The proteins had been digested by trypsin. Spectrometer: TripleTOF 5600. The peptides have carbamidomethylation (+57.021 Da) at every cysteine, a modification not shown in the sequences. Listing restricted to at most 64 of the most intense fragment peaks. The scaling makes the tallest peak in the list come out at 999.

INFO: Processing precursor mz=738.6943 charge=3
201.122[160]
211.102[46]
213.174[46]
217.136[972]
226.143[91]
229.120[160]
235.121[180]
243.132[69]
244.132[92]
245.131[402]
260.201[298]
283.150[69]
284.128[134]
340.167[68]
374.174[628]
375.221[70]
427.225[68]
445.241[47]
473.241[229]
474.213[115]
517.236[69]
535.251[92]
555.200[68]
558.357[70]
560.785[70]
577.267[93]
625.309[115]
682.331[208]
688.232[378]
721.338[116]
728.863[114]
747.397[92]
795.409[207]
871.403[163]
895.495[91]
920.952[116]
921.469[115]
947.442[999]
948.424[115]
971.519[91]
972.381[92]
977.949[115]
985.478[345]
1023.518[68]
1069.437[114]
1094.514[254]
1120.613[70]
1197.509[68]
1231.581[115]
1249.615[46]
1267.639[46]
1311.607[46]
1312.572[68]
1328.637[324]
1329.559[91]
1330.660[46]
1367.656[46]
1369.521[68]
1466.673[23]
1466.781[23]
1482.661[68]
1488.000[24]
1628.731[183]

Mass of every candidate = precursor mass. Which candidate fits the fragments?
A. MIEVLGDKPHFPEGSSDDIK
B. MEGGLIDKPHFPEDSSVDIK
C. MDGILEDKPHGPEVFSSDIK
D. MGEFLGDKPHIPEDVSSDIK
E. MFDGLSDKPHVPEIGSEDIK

Candidate A: MIEVLGDKPHFPEGSSDDIK. Count of matched b and y ions: 18 for A, 3 for B, 3 for C, 3 for D and 3 for E.

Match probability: 99%
Peak assignments: 947.44 is y9; 217.14 is a2; 374.17 is b3; 245.13 is b2; 985.48 is y18^2; 1328.64 is y12; 260.20 is y2; 1094.51 is y10; 473.24 is b4; 1628.73 is y15; 235.12 is int. PH; 201.12 is int. EV-CO; 229.12 is int. EV; 721.34 is y7; 920.95 is y17^2; 977.95 is b18^2; 474.21 is y9^2; 1231.58 is y11; 728.86 is y13^2; 375.22 is y3; 560.79 is b10^2; 243.13 is int. IE; 1249.62 is b11-H2O; 1267.64 is b11; 1311.61 is y12-NH3